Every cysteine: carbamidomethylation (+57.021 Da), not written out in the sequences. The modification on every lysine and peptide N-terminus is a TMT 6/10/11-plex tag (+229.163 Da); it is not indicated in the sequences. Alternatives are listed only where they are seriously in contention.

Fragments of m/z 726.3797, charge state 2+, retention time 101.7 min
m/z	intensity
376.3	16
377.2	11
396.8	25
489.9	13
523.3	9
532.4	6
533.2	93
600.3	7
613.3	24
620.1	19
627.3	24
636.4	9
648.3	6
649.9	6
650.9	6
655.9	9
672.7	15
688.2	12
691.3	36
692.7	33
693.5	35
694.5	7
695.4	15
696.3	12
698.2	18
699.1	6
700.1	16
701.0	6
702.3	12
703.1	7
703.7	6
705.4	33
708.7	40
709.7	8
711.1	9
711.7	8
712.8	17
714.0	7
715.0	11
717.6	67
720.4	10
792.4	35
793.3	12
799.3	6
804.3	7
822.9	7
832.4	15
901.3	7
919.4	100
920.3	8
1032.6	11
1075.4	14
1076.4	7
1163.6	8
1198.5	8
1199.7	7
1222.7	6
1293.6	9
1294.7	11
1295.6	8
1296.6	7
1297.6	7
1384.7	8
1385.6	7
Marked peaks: 533.2 is y4 | 648.3 is y5 +D | 832.4 is y7 +AL | 1075.4 is y9 +NE | 377.2 is b1 +F | 691.3 is b4 +NEA | 804.3 is b5 +L | 919.4 is b6 +D | 1032.6 is b7 +I | 1163.6 is b8 +M | 717.6 is precursor-H2O++ | 920.3 is b6 isotope | 1076.4 is y9 isotope
Shortlist:
- FNEALDIMNR, probability 0.99
Mods: only the fixed ones
Calculated mass: 1450.7441 Da
Error: +0.5 ppm
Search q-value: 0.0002
Protein: Tuftelin-interacting protein 11 (Tfip11, Q9ERA6)
Position in protein: 705-714
Taxon: Mus musculus
Order not fixed by the main ion series: N2-E3, N9-R10

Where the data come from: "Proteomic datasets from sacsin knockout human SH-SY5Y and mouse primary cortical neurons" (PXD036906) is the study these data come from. Species of origin: Mus musculus. Protease used: trypsin. The spectra were recorded with CID fragmentation. Fragments were measured at unit resolution, so match them within 0.5 m/z.